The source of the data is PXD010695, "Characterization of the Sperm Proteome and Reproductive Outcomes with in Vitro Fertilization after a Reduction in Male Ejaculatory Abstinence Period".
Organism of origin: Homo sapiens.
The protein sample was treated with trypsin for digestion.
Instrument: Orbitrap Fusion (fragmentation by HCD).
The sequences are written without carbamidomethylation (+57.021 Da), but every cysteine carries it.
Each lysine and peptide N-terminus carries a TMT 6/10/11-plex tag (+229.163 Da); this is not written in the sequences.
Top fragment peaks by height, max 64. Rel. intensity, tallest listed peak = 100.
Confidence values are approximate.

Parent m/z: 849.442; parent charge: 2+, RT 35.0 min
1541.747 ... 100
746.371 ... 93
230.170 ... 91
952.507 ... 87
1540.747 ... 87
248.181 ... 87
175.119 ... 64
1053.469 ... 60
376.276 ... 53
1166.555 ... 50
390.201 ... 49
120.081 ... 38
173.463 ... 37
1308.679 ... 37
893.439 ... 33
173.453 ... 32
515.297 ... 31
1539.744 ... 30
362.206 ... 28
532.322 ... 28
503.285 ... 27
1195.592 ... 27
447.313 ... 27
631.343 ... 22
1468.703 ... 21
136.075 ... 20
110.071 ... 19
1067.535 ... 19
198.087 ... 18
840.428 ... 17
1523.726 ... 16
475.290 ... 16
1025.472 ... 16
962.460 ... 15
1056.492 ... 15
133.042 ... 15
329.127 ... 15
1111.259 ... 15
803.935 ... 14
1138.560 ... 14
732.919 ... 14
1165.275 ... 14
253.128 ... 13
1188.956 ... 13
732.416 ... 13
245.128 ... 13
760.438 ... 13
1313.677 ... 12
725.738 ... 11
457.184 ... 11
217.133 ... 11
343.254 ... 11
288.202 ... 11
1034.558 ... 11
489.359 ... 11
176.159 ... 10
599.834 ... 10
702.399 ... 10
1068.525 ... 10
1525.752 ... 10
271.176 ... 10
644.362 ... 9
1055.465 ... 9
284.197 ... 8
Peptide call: CLQDFCLPFLR
Probability correct: 99%
Mods: only the fixed ones; Theoretical neutral mass: 1696.8632 Da; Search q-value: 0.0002; Source protein: E3 ubiquitin-protein ligase UBR3 (UBR3, Q6ZT12); Taxon: Homo sapiens
Annotation: {"b4": 746.371, "intact tag": 230.170, "y7": 952.507, "y1": 175.119, "b6": 1053.469, "b7": 1166.555, "b1": 390.201, "imm F": 120.081, "y10": 1308.679, "b5": 893.439, "y4-NH3": 515.297, "a1": 362.206, "y4": 532.322, "b2": 503.285, "y9": 1195.592, "b3": 631.343, "y8": 1067.535, "precursor-H2O++": 840.428, "a2": 475.290, "a6": 1025.472, "imm C(cam)": 133.042, "a7": 1138.560, "internal PF": 245.128, "internal PF-CO": 217.133, "y2": 288.202, "y2-NH3": 271.176}